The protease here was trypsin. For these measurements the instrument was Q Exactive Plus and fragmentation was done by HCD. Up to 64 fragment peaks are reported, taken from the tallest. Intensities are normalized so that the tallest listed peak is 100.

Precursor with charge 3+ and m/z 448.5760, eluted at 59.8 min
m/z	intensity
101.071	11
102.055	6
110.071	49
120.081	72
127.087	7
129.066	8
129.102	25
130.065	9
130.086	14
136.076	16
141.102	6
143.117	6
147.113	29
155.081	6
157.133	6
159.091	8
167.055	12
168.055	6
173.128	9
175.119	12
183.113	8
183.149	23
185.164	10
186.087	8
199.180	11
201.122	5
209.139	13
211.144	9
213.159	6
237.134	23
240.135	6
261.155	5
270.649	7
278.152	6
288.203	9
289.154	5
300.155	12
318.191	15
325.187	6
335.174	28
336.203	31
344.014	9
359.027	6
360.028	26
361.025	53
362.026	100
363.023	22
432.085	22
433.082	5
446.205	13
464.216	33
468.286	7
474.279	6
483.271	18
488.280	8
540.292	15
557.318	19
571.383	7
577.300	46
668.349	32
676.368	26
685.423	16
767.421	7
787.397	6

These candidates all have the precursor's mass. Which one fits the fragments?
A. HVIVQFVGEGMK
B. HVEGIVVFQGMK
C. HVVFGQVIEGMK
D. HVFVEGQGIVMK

HVVFGQVIEGMK, labeled C. Number of matched b and y ions: 5 for A, 4 for B, 14 for C and 5 for D.

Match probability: 0.99
Matched peaks: 101.071 imm. Q, 102.055 imm. E, 110.071 imm. H, 120.081 imm. F, 129.102 y1-H2O, 130.086 y1-NH3, 147.113 y1, 185.164 int(VI-CO), 186.087 int(GQ), 209.139 a2, 213.159 int(VI), 237.134 b2, 270.649 b5++, 278.152 y2, 289.154 y5++, 300.155 int(IEG), 318.191 b3-H2O, 335.174 y3, 336.203 b3, 446.205 y4-H2O, 464.216 y4, 483.271 b4, 540.292 b5, 577.300 y5, 668.349 b6, 676.368 y6, 767.421 b7, 787.397 y7-NH3